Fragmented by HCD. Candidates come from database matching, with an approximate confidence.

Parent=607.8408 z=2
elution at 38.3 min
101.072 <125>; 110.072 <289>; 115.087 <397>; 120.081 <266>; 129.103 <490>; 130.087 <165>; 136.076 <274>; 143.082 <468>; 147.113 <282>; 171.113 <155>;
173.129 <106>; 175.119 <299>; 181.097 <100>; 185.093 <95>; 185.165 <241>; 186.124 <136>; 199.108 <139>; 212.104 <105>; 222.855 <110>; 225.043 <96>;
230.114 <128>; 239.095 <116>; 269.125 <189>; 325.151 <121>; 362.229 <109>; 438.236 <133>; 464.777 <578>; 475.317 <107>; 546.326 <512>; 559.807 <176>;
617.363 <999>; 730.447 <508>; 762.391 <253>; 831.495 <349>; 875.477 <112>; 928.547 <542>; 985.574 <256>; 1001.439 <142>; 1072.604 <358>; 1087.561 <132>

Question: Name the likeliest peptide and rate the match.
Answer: AASGPTLAGQTLK
Confidence: confident, 99%
Other possibilities: -

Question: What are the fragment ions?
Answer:
101.072	immonium Q
115.087	a2
129.103	y1-H2O
130.087	y1-NH3
143.082	b2
147.113	y1
171.113	internal PT-CO
181.097	internal PT-H2O
199.108	internal PT
212.104	b3-H2O
230.114	b3
269.125	b4-H2O
464.777	y9++
546.326	y5
617.363	y6
730.447	y7
831.495	y8
928.547	y9
985.574	y10
1072.604	y11